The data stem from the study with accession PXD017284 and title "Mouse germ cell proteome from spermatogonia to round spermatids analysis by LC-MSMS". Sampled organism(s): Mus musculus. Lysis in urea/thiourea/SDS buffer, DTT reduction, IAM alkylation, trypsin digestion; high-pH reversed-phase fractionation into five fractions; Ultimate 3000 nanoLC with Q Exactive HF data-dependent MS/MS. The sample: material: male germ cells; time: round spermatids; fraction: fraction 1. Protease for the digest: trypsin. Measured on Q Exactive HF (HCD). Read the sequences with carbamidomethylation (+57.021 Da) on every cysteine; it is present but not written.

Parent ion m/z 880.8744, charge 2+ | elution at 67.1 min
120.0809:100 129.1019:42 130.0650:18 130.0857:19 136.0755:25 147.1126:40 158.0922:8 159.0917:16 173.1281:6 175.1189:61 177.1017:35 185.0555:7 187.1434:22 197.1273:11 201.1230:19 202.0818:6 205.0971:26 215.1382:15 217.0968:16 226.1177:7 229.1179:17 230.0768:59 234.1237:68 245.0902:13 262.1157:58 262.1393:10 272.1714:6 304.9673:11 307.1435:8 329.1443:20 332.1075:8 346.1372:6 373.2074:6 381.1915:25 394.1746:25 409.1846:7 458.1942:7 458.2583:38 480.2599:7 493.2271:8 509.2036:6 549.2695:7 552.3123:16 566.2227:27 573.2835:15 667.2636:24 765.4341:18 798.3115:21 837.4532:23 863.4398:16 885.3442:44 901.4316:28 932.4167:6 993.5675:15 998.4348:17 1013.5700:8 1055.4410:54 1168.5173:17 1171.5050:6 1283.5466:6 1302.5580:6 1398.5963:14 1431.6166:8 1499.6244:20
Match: NFTDDLGLSMTGDSCK (0.99)
Modified residues: only the fixed ones; Calculated monoisotopic mass: 1759.7393 Da; Precursor mass error: -2.9 ppm; Share of listed intensity explained: 51%; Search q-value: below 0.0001; Precursor neutral mass: 1759.734 Da
Fragment assignments: 120.0809 -> Imm-F, 234.1237 -> a2, 262.1157 -> b2, 1055.4410 -> y10, 885.3442 -> y8, 129.1019 -> y1-H2O, 147.1126 -> y1, 566.2227 -> y5, 394.1746 -> y3, 667.2636 -> y6, 798.3115 -> y7, 1499.6244 -> y14, 201.1230 -> int LS, 130.0857 -> y1-NH3, 998.4348 -> y9, 1168.5173 -> y11, 229.1179 -> int DL, 1398.5963 -> y13, 245.0902 -> b2-NH3, 332.1075 -> int TDD, 307.1435 -> y2, 346.1372 -> b3-NH3, 509.2036 -> y4, 1283.5466 -> y12, 173.1281 -> int LS-CO